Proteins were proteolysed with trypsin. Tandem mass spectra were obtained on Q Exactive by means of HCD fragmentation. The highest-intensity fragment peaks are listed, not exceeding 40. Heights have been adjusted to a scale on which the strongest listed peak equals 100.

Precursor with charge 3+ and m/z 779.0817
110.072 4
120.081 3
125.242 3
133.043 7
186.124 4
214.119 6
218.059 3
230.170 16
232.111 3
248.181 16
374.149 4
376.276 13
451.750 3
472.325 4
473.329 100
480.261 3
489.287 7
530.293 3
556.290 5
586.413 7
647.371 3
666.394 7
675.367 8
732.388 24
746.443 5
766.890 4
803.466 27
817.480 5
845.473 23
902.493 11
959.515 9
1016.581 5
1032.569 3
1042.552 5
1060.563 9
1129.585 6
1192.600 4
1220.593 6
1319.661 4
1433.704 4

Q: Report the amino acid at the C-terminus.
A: The residue is lysine (K).

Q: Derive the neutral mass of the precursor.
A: Applying (m/z − 1.00728) × 3 yields 2334.223 Da.

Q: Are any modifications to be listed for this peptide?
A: Yes. Modification(s): a TMT 6/10/11-plex tag on the N-terminus, carbamidomethylation on C10, carbamidomethylation on C15 and a TMT 6/10/11-plex tag on K18.

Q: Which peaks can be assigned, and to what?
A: 473.329 y2 | 803.466 y5 | 732.388 b5 | 845.473 b6 | 230.170 tag ion | 376.276 y1 | 902.493 b7 | 1060.563 b9 | 959.515 b8 | 675.367 b4 | 489.287 b3 | 586.413 y3 | 133.043 Imm-C(cam) | 1220.593 b10 | 214.119 internal-VN | 1042.552 b9-18 | 817.480 a6 | 1016.581 y7 | 746.443 y4 | 1433.704 b12 | 186.124 internal-VN-28 | 1192.600 a10 | 1319.661 b11 | 374.149 internal-C[Carbamidomethyl]VN | 1032.569 a9 | 218.059 internal-GC[Carbamidomethyl] | 647.371 a4

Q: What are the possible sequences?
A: [TMT6plex]-GTTWGLGGTC[Carbamidomethyl]VNVGC[Carbamidomethyl]IPK[TMT6plex]
Match confidence: 0.99

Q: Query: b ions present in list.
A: b3, b4, b5, b6, b7, b8, b9, b10, b11 and b12.

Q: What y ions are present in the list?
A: y1, y2, y3, y4, y5 and y7.